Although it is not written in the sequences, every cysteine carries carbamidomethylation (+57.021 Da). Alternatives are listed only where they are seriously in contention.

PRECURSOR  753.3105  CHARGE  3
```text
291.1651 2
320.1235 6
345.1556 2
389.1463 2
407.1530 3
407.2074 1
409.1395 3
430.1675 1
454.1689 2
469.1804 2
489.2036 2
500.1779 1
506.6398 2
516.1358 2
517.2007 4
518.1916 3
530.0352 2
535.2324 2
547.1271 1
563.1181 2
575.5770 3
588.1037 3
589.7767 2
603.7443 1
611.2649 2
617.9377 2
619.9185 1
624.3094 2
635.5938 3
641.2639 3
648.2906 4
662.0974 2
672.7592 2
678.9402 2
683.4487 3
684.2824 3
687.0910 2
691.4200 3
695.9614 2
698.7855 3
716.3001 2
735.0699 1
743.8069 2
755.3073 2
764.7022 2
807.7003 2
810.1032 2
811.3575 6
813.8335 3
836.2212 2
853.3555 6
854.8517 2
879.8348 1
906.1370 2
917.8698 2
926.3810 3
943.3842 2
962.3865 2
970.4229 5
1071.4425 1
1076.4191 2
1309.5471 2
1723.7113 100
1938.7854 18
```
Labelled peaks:
m/z 291.1651: y3+ +GSK
m/z 648.2906: y7+
m/z 811.3575: y8+ +Y
m/z 611.2649: y12++
m/z 813.8335: y17++
m/z 1723.7113: y18+ +P
m/z 926.3810: y19++ +Q
m/z 1938.7854: y20+ +S
m/z 695.9614: y21+++ +F
m/z 320.1235: b3+ +DGF
m/z 407.1530: b4+ +S
m/z 853.3555: y18-H2O++
m/z 389.1463: b4-H2O+
m/z 517.2007: b5-H2O+
m/z 518.1916: b5-NH3+
m/z 917.8698: b19-H2O++
Top hit: DGFSQPSGSSSHDASYGGQDGSK
Estimated confidence: 0.90
Not ruled out: n/a
Modified residues: none; Molecular formula: C91H132N28O40; Monoisotopic mass: 2256.9156 Da; Matched intensity: 63%; Bonds covered: 9 of 22; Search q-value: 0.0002; Protein match: Uncharacterized protein LOC113061932 (LOC113061932, A0A6P6LRV1); Precursor neutral mass: 2256.910 Da; Residues the ladder does not order: D1-G2, S7-S11, H12-S15, G17-D20, G21-K23

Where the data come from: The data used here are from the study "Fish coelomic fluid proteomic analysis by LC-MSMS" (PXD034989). Protease for the digest: trypsin. Note that the instrument was timsTOF Pro.